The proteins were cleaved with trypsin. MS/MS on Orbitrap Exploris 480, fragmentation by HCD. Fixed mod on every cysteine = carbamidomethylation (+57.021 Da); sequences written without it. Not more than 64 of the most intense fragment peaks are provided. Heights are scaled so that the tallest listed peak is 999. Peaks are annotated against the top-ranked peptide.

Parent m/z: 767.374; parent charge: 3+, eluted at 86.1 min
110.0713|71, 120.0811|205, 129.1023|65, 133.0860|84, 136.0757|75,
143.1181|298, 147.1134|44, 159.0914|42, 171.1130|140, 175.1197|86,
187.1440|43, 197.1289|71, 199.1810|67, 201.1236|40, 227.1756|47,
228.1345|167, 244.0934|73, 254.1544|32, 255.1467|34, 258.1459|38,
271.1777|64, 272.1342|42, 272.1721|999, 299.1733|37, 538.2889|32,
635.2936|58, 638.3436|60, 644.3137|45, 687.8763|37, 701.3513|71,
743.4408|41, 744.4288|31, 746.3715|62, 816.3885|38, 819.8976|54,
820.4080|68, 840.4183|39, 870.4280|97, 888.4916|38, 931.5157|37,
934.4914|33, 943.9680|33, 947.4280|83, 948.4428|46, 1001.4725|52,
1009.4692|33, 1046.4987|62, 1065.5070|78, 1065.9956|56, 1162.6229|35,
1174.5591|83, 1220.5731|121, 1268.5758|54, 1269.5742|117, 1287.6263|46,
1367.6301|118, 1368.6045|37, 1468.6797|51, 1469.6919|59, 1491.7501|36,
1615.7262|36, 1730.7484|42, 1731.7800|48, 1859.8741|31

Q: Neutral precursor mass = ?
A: 2299.100 Da. Working: subtract the proton mass 1.00728 from the m/z, then multiply by 3.

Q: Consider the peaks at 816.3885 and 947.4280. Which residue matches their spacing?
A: Measured gap 131.0395 versus residue mass 131.0405: a match to methionine (M).

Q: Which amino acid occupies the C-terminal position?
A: R (arginine).

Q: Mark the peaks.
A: y1+ 175.1197, y2+ 272.1721, y4++ 258.1459, y6+ 701.3513, y7+ 816.3885, y8+ 947.4280, y9+ 1046.4987, y10+ 1174.5591, y11+ 1287.6263, y11++ 644.3137, y13+ 1491.7501, y13++ 746.3715, y14++ 819.8976, y15++ 870.4280, y16++ 943.9680, y17++ 1001.4725, y19++ 1065.5070, b2+ 171.1130, b3+ 228.1345, b4+ 299.1733, y2-NH3+ 255.1467, b18-H2O++ 948.4428, a2+ 143.1181, a4+ 271.1777, int GAD 244.0934, F immonium 120.0811

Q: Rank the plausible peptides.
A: GLGADFTFGFIQVMDGEKDPR, 0.99